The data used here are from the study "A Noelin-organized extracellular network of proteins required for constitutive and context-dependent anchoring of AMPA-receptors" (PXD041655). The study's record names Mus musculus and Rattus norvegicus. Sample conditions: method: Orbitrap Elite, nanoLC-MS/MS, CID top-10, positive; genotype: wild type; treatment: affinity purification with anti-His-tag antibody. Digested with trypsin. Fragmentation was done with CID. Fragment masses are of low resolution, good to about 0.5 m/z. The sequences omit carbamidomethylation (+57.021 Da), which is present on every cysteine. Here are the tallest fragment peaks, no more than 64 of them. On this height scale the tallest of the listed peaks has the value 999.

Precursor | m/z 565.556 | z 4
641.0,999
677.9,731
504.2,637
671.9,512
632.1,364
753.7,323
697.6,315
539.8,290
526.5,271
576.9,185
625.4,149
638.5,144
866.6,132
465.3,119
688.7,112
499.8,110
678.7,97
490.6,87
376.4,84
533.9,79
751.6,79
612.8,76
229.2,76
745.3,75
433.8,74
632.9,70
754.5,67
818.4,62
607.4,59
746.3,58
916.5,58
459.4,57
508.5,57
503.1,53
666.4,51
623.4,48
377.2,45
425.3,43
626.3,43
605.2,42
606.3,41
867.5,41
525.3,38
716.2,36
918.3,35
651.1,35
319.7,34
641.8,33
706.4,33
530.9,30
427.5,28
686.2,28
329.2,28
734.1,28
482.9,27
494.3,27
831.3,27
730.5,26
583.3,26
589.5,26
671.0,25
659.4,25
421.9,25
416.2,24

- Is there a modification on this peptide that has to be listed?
  No, there is none to report.

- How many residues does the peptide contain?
  Its length is 19 residues.

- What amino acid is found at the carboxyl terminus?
  Arginine, written R.

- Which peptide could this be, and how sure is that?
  {"LDPVSLQILQTWNTSYPKR": "99%"}

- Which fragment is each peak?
  y6	751.6
y6 2+	376.4
y8 2+	526.5
y9 2+	576.9
y10 2+	641.0
y11 2+	697.6
y11 3+	465.3
y15 2+	918.3
y17 3+	677.9
b2	229.2
b4	425.3
b6	625.4
b8	866.6
b9 2+	490.6
y13-H2O 3+	539.8
b5-H2O	494.3
b7 or y12 2+	753.7
b6 isotope	626.3
b8 isotope	867.5

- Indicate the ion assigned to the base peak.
  Peak m/z 641.0 -> y10 2+: the last 10 residues (QTWNTSYPKR), charge 2+.

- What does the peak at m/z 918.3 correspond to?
  m/z 918.3 corresponds to y15 2+, i.e. the last 15 residues (SLQILQTWNTSYPKR), charge 2+.

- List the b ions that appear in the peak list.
  b2, b4, b6, b8 and b9.